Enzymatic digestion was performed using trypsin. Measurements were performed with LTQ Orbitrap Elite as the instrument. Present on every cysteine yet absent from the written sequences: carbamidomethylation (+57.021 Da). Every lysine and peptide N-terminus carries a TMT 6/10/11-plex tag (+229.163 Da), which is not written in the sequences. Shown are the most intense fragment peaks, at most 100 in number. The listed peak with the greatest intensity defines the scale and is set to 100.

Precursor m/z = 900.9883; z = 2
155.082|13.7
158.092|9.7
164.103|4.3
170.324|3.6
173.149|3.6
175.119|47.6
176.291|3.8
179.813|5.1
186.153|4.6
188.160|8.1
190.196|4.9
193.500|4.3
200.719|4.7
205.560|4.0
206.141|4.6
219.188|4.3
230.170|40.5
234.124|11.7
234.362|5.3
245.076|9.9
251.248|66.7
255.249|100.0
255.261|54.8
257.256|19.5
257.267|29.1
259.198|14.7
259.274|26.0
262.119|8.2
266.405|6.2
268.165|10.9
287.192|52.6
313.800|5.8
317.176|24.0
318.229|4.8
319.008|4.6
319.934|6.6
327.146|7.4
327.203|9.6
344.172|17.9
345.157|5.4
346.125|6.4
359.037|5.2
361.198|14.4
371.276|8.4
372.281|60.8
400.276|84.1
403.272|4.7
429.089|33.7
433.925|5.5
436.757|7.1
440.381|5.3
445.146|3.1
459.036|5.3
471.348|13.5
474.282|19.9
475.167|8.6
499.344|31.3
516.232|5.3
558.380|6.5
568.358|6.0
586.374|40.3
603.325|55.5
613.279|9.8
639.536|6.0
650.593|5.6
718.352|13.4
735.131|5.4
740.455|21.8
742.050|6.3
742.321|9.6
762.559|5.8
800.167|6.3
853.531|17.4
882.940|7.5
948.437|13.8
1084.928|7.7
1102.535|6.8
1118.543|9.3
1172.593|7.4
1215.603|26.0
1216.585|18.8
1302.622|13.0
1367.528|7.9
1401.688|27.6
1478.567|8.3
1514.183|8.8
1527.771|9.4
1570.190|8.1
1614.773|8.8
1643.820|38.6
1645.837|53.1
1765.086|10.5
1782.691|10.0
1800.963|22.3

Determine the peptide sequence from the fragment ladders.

Neutral precursor mass: 1799.962 Da, from m/z 900.9883 at charge 2+.

y ladder (C-terminus first), start = water + proton (19.018):
y1 175.119: +156.101 = R
y2 361.198: +186.079 = W
y3 474.282: +113.084 = L/I
y4 603.325: +129.043 = E
y5 718.352: +115.027 = D
y7 948.437: +230.085 = a gap, perhaps E + T
y9 1118.543: +170.106 = a gap, perhaps A + V, or G + L/I
y10 1215.603: +97.060 = P
y11 1302.622: +87.019 = S
y12 1401.688: +99.066 = V
Subtracting the last y ion from MH+: 399.28 = a gap, perhaps A + V, or G + L/I, after taking off the terminal +229.16

b series, read from the N-terminus, beginning at a proton (1.007):
b1 287.192: +286.185 = G with the terminal +229.16
b2 400.276: +113.084 = L/I
b3 499.344: +99.068 = V
b4 586.374: +87.030 = S
b6 740.455: +154.081 = a gap, perhaps G + P
b7 853.531: +113.076 = L/I

Across the two ladders, b 740.455 to the complement of y 1118.543: 57.02 = G

Putting the steps together: GLVSPGL[gap 230.085]DELWR. This is not a full sequence. L stands for leucine or isoleucine, which have the same mass.

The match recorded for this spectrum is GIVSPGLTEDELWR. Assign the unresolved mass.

230.085: TE, 230.090 by calculation
Whole peptide: calculated 1799.962 Da, measured 1799.962.

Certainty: 99%
Ions assigned:
y1: 175.119
y2: 361.198
y3: 474.282
y4: 603.325
y5: 718.352
y7: 948.437
y9: 1118.543
y10: 1215.603
y11: 1302.622
y12: 1401.688
b1: 287.192
b2: 400.276
b3: 499.344
b4: 586.374
b6: 740.455
b7: 853.531
y1-NH3: 158.092
y2-NH3: 344.172
b4-H2O: 568.358
a1: 259.198
a2: 372.281
a3: 471.348
a4: 558.380
prec: 1800.963
internal PGL: 268.165
internal TED: 346.125
internal TEDE: 475.167
internal PGLTED: 613.279
whole tag: 230.170